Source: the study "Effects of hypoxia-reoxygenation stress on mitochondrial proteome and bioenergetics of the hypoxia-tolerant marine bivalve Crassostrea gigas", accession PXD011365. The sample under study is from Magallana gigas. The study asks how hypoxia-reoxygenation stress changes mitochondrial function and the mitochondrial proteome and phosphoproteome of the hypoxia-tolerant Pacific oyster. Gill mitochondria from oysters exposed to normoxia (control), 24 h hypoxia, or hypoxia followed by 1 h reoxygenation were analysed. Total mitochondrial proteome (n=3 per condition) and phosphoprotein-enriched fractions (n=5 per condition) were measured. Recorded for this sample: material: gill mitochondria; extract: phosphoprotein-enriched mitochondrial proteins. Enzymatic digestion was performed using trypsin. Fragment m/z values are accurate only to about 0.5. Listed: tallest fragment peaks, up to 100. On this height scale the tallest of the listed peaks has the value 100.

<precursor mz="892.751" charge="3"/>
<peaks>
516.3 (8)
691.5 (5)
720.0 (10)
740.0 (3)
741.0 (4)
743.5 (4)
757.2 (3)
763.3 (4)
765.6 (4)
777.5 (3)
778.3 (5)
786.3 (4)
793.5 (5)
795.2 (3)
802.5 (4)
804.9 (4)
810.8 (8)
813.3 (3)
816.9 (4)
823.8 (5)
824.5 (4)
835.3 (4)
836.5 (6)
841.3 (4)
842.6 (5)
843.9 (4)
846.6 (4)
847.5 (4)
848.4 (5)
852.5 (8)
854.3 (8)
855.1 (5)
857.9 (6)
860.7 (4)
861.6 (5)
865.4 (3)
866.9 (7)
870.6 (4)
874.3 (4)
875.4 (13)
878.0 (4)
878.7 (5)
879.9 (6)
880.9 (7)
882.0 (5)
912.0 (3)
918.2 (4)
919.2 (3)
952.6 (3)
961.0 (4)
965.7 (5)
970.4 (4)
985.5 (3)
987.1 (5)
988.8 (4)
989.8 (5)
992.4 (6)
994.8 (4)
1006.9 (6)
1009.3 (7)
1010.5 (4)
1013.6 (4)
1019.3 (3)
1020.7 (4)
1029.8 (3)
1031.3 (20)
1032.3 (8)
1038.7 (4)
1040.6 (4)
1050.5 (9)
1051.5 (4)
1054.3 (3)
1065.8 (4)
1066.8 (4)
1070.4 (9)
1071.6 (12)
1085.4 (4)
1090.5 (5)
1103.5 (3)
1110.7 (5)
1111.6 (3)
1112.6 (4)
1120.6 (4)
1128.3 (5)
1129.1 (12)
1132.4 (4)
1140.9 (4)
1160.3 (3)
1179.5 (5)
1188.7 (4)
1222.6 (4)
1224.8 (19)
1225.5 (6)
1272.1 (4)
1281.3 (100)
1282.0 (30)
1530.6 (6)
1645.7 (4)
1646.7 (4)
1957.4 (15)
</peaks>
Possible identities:
1. DLKDYPDAIPNFVMSSFAEFC(cam)IP (fairly high)
Modified residues: carbamidomethylation on C21
Calculated monoisotopic mass: 2675.2288 Da
Matched intensity: 27%
Bond coverage: 3 of 22
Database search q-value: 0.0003
Precursor neutral mass: 2675.231 Da
Stretches of unproven order: D1-I9, P10-M14, S16-P23
Ion assignments:
970.4 y8
1645.7 y14
1031.3 b9
810.8 b14^2+
854.3 b15^2+
865.4 y7-H2O
1224.8 y21^2+ or b21^2+
1281.3 y22^2+ or b22^2+
1032.3 b9 isotope
1646.7 y14 isotope